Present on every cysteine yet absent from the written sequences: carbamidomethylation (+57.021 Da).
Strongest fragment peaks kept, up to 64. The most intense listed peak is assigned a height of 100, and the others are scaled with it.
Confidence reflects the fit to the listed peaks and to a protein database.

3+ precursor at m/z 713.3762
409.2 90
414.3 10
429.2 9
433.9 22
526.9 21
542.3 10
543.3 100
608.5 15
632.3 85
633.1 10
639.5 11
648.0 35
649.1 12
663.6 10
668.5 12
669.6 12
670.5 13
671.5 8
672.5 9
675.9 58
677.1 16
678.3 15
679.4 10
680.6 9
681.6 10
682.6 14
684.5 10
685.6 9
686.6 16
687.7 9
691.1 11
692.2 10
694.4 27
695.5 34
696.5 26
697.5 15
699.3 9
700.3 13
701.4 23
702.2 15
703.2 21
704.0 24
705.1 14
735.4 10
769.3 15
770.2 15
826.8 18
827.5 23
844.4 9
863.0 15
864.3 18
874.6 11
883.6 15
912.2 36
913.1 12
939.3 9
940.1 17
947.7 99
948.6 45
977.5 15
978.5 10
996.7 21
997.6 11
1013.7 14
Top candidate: IMAGIDKDIEGEARPQPGIK
Assignment confidence: low
Other contenders: IMAGLDKDIEGEARPQPGIK (low)
Measured neutral mass: 2137.107 Da
Explained peaks for the first candidate: y4 414.3, y5 542.3, y6 639.5, y10++ 526.9, y12++ 648.0, y14++ 769.3, y16++ 883.6, y17++ 912.2, y18++ 947.7, y18+++ 632.3, y19+++ 675.9, b8 844.4, b13++ 672.5, b16++ 863.0, b18++ 940.1, b19++ 996.7

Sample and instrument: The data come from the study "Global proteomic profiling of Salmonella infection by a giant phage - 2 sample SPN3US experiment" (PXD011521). Peptides were produced with trypsin as the protease. MS instrument: LTQ Orbitrap Velos. MS2 resolution: low (0.5 m/z tolerance).